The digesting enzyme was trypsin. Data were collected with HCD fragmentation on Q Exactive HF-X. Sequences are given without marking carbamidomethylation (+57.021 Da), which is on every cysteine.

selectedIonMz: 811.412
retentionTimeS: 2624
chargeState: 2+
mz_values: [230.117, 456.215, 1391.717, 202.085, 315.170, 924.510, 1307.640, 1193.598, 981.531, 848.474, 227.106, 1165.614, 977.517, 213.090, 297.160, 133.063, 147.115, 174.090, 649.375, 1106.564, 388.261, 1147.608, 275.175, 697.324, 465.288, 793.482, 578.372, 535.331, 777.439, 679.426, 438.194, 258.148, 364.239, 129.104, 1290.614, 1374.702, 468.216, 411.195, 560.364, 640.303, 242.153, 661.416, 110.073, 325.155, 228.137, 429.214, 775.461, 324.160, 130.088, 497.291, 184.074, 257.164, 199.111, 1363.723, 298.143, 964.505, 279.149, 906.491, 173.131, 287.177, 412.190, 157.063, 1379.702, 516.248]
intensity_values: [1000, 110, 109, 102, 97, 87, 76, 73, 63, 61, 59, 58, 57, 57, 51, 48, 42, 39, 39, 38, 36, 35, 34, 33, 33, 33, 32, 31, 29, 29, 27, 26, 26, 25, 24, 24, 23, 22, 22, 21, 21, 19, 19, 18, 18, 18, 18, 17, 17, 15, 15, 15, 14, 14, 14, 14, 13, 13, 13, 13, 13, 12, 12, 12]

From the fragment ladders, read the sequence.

Since the precursor at m/z 811.412 has charge 2+, its neutral mass is 1620.809 Da.

y ions: C-terminus first, starting mass water plus a proton (19.018):
y1 147.115: +128.097 = K
y2 275.175: +128.060 = Q
y3 388.261: +113.086 = L/I
y4 535.331: +147.070 = F
y5 649.375: +114.044 = N
y6 777.439: +128.064 = Q
y7 848.474: +71.035 = A
y8 977.517: +129.043 = E
y9 1106.564: +129.047 = E
y10 1193.598: +87.034 = S
y11 1307.640: +114.042 = N
Last y -> MH+ (whole peptide): 314.18 = possibly K + W

Start at 1.007 (a proton) and follow the b series from the N-terminus:
b2 202.085: +201.078 = possibly N + S
b3 315.170: +113.085 = L/I
b4 429.214: +114.044 = N
b5 516.248: +87.034 = S

These singly charged ions give only part of the sequence: [201.078 Da]LNSEEAQNFLQK. L = Leu or Ile.

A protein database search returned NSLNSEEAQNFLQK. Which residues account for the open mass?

201.078 = NS (calculated 201.075)
Calculated mass 1620.774 Da; observed 1620.809 Da.

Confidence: fairly confident
Fragment assignments: 129.104 y1-18, 130.088 y1-17, 147.115 y1, 174.090 a2, 184.074 b2-18, 202.085 b2, 257.164 y2-18, 258.148 y2-17, 275.175 y2, 287.177 a3, 297.160 b3-18, 298.143 b3-17, 315.170 b3, 388.261 y3, 412.190 b4-17, 429.214 b4, 516.248 b5, 535.331 y4, 649.375 y5, 777.439 y6, 848.474 y7, 977.517 y8, 1106.564 y9, 1193.598 y10, 1290.614 y11-17, 1307.640 y11